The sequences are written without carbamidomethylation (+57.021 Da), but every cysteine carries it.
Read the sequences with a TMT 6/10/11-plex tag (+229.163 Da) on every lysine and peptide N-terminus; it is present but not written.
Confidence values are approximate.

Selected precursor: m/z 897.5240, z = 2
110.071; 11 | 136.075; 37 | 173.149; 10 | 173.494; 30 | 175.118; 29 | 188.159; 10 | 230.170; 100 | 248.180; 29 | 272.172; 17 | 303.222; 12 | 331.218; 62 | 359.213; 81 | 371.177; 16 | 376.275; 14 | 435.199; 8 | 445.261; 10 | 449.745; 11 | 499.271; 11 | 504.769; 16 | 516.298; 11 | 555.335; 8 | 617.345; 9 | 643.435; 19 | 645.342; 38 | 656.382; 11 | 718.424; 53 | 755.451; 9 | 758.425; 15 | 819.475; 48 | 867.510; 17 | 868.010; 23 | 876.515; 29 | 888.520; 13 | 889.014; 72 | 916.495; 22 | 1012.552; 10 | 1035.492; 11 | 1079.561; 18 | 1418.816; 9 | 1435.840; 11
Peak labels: y1 at 175.118 | whole tag at 230.170 | y2 at 272.172 | a1 at 331.218 | b1 at 359.213 | b3 at 555.335 | b4 at 656.382 | y12++ at 718.424 | b5 at 755.451 | prec-H2O++ at 888.520 | prec-NH3++ at 889.014 | b7 at 1012.552 | y12-NH3 at 1418.816 | y12 at 1435.840
Proposed peptide: EPVTVQEILQRPR [almost certain, 99%]
Mods: only the fixed ones; Precursor error: -1.5 ppm; Cleavages seen: 7 of 12; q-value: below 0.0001; Neutral mass: 1793.033 Da; Residues the ladder does not order: P2-V3, Q6-E7, I8-R11
Probably co-isolated: TGGAEITGYYVNYR/2 at m/z 896.96, with b3 at 445.261 | b4 at 516.298 | b5 at 645.342 | b6 at 758.425 | b8 at 916.495 | y8 at 1035.492 | b9 at 1079.561

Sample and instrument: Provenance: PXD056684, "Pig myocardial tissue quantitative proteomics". The sample material stems from Sus scrofa domesticus. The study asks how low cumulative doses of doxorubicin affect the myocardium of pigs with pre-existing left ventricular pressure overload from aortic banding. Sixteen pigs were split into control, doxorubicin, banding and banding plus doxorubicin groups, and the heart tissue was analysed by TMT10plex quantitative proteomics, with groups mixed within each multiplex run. Conditions of this sample: strain: Large White; material: myocardial tissue. Digestion: trypsin. Acquisition details: instrument Orbitrap Fusion, fragmentation HCD.